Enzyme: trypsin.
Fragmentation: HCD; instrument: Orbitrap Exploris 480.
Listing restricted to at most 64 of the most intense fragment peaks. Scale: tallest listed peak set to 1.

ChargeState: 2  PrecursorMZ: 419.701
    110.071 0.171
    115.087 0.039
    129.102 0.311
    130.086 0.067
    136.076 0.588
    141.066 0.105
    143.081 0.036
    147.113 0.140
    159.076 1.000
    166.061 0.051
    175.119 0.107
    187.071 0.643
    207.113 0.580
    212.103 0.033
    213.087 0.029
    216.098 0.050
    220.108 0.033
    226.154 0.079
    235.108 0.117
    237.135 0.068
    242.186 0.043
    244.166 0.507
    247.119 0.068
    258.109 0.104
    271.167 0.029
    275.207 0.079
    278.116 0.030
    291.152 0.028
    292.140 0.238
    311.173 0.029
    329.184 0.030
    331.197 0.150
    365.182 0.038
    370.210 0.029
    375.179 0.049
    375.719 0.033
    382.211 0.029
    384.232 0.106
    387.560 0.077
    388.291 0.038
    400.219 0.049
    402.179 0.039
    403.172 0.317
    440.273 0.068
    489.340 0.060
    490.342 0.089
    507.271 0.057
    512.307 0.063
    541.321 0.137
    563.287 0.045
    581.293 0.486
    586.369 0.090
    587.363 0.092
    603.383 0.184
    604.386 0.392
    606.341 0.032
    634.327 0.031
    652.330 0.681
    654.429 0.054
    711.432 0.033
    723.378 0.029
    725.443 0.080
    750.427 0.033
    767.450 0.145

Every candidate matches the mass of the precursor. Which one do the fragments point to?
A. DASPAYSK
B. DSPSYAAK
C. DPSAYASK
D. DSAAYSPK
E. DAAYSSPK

(E)
Count the b and y ions that match: 4 for A, 2 for B, 3 for C, 4 for D and 8 for E.

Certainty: 99%
Fragment matches:
int AA-CO	115.087
y1-H2O	129.102
y1-NH3	130.086
immonium Y	136.076
int AA	143.081
y1	147.113
a2	159.076
b2	187.071
int AY-CO	207.113
y2-H2O	226.154
int AY	235.108
y2	244.166
b3	258.109
y5^2+	291.152
y3	331.197
y4-H2O	400.219
y5-H2O	563.287
y5	581.293
y6	652.330